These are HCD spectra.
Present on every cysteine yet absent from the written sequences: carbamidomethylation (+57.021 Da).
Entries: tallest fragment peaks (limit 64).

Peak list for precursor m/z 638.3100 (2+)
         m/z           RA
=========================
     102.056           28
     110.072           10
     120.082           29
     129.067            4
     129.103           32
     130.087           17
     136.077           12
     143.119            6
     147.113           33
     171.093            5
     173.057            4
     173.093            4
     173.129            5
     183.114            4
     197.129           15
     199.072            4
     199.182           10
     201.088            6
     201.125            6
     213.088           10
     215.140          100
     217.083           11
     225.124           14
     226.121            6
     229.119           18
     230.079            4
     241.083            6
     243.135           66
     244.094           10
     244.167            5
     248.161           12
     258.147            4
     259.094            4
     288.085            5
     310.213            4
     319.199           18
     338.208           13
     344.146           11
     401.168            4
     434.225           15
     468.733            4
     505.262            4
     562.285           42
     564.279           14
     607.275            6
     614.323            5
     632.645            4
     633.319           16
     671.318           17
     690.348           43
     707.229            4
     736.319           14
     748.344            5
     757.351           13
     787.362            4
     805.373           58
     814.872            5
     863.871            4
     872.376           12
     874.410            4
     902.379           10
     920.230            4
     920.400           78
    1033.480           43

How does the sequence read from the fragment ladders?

The 2+ precursor at m/z 638.3100 corresponds to a neutral mass of 1274.605 Da.

y ladder from the C-terminus, baseline water + proton = 19.018:
y1 147.113: +128.095 = K
y2 248.161: +101.048 = T
y3 319.199: +71.038 = A
y4 434.225: +115.026 = D
y5 505.262: +71.037 = A
y6 562.285: +57.023 = G
y7 633.319: +71.034 = A
y8 690.348: +57.029 = G
y9 805.373: +115.025 = maybe D
y10 920.400: +115.027 = D
y11 1033.480: +113.080 = L/I
The gap from the last y ion to the whole peptide (MH+) is 242.13, which corresponds to a mass that would fit E + L/I, or K + N

Partial sequence: {242.13}LD{115.025}GAGADATK. Any L could be I.

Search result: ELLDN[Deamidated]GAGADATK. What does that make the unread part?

242.13: EL, 242.127 by calculation
115.025: N[Deamidated], 115.027 by calculation
Peptide mass: 1274.599 Da (calculated).

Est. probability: 99%
Annotated peaks:
- 102.056: a1
- 129.067: int(GA)
- 129.103: y1-H2O
- 130.087: y1-NH3
- 147.113: y1
- 173.057: int(N[Deamidated]G)
- 173.093: int(AT)
- 201.125: int(LD-CO)
- 215.140: a2
- 225.124: b2-H2O
- 229.119: int(LD)
- 243.135: b2
- 244.094: int(N[Deamidated]GA)
- 248.161: y2
- 288.085: int(DN[Deamidated]G)
- 319.199: y3
- 338.208: b3-H2O
- 344.146: int(LDN[Deamidated])
- 401.168: int(LDN[Deamidated]G)
- 434.225: y4
- 505.262: y5
- 562.285: y6
- 633.319: y7
- 690.348: y8
- 787.362: y9-H2O
- 805.373: y9
- 902.379: y10-H2O
- 920.400: y10
- 1033.480: y11